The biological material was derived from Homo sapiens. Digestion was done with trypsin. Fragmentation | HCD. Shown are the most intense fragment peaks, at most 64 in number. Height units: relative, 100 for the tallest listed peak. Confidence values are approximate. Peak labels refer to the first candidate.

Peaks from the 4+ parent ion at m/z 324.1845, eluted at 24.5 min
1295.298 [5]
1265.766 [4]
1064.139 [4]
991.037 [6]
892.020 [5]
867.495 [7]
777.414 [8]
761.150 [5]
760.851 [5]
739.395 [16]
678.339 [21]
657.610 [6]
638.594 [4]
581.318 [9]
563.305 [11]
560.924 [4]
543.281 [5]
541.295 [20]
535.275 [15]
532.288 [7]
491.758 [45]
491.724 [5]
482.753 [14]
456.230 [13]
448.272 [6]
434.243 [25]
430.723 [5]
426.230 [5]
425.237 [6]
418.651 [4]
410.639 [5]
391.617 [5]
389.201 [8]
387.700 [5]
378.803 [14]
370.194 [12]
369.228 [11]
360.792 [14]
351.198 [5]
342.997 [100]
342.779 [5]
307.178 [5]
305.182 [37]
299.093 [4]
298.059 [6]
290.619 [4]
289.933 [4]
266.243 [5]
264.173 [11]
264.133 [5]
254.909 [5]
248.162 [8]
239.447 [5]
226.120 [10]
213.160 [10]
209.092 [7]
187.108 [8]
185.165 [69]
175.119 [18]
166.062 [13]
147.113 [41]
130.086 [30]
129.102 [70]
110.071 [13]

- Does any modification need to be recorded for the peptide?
  Modifications to report: none.

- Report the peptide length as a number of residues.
  It contains 11 residues.

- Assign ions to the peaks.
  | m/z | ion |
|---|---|
| 147.113 | y1 +K |
| 248.162 | y2 +T |
| 305.182 | y3 +G |
| 370.194 | y6^2+ +YRD |
| 434.243 | y7^2+ +K |
| 491.758 | y8^2+ +D |
| 541.295 | y9^2+ +V |
| 213.160 | b2 +VI |
| 129.102 | y1-H2O |
| 130.086 | y1-NH3 |
| 425.237 | y7-H2O^2+ |
| 482.753 | y8-H2O^2+ |
| 532.288 | y9-H2O^2+ |
| 351.198 | b6-NH3^2+ |
| 185.165 | a2 |
| 448.272 | int KYR |

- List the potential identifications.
  VIVDKYRDGTK
Estimated confidence: 99%

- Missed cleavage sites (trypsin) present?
  Yes, 2: after K5 and R7.